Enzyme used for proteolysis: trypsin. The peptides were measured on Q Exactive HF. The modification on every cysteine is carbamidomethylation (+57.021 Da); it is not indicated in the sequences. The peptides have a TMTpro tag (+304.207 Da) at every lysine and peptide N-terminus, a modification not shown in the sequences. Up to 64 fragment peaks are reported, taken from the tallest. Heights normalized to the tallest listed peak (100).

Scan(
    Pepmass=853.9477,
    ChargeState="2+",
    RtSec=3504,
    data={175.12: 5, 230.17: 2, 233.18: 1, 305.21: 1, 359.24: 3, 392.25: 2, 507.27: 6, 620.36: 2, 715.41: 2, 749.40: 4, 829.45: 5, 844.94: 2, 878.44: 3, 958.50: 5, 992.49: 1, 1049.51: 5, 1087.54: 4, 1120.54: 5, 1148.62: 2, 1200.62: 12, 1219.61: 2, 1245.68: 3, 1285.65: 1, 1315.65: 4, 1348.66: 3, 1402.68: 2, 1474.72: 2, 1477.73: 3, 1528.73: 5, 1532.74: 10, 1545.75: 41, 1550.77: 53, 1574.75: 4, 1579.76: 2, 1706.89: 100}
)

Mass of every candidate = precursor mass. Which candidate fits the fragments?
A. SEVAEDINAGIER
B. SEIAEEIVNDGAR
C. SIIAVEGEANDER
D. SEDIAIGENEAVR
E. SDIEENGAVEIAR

E = SDIEENGAVEIAR.

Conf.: firm
Peak assignments: 175.12 = y1, 359.24 = y3, 715.41 = y7, 829.45 = y8, 958.50 = y9, 1087.54 = y10, 1200.62 = y11, 1315.65 = y12, 392.25 = b1, 507.27 = b2, 620.36 = b3, 749.40 = b4, 878.44 = b5, 992.49 = b6, 1049.51 = b7, 1120.54 = b8, 1219.61 = b9, 1348.66 = b10, 844.94 = precursor-H2O++, 1706.89 = precursor, 305.21 = cleaved tag